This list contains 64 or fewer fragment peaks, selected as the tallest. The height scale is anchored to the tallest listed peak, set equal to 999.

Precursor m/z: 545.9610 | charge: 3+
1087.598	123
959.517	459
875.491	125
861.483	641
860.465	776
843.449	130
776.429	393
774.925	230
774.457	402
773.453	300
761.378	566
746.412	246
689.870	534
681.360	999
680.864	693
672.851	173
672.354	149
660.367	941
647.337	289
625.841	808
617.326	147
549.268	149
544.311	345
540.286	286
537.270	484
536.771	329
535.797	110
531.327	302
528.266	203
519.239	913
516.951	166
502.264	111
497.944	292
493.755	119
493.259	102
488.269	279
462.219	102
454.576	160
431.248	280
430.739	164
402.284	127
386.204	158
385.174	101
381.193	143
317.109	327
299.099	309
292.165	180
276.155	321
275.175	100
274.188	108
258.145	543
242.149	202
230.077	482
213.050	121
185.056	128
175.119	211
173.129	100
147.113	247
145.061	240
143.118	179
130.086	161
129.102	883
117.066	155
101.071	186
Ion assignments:
- y12-NH3++, 681.36
- y5, 519.24
- y1-H2O, 129.10
- y11++, 625.84
- b13++, 680.86
- y7, 761.38
- b3, 258.15
- y12++, 689.87
- y9, 959.52
- b7, 776.43
- y10++, 544.31
- y2, 276.16
- y13+++, 497.94
- y6, 647.34
- precursor-NH3+++, 540.29
- y1, 147.11
- y13++, 746.41
- b2, 145.06
- y14++, 774.93
- LQ internal, 242.15
- imm(Q), 101.07
- YK internal, 292.17
- b13-NH3++ isotope, 672.85
- y14+++, 516.95
- y1-NH3, 130.09
- b4, 386.20
- a2, 117.07
- b13-NH3++, 672.35
- b5, 549.27
- y11-NH3++, 617.33
- y7++, 381.19
- b8, 875.49
- y10-NH3++, 535.80
- y4, 462.22
First choice: SGLQYKVVNKGGEEK [0.99]
Elemental formula: C71H118N20O24
Precursor mass error: -1.0 ppm
Intensity explained: 59%
Bonds covered: 13 of 14
Organism: Akkermansia muciniphila
Measured neutral mass: 1634.861 Da
Order taken from the database: G12-E13

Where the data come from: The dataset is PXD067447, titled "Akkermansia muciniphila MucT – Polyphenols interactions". The sample originates from Akkermansia muciniphila ATCC BAA-835. Sample conditions: strain: MucT (ATCC BAA-835); material: cells; medium: basal medium; treatment: vehicle control; time: 21 h. The protein sample was treated with trypsin for digestion. Spectra from Orbitrap Exploris 480, fragmentation method HCD.